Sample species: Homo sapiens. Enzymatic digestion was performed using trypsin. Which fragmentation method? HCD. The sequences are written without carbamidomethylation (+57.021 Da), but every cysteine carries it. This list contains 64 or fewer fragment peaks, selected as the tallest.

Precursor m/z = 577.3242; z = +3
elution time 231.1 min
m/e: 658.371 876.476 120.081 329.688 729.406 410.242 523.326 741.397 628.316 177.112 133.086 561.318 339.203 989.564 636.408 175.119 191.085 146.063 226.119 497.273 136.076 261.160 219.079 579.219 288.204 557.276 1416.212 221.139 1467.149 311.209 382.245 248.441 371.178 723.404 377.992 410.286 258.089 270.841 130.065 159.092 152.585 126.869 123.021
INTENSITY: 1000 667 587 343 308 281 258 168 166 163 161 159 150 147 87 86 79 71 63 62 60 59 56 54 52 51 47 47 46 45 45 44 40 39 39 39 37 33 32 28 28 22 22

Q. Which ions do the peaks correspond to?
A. y1+ at 175.119 | y2+ at 288.204 | y4+ at 561.318 | y5+ at 658.371 | y5++ at 329.688 | y6+ at 729.406 | y7+ at 876.476 | y8+ at 989.564 | b2+ at 219.079 | b6+ at 557.276 | b7+ at 628.316 | b8+ at 741.397 | a2+ at 191.085 | internal PGA at 226.119 | internal PC at 258.089 | internal IF at 261.160 | internal PGAL at 339.203 | internal PGALA at 410.242 | internal PGALAI at 523.326 | immonium F at 120.081

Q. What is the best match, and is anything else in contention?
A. MSPGALAIIFAPCLLR
ID confidence: firm, 99%

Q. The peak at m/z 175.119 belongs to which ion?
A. m/z 175.119 = y1+; the last residue (R), charge 1+.

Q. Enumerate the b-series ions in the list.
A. b2, b6, b7 and b8.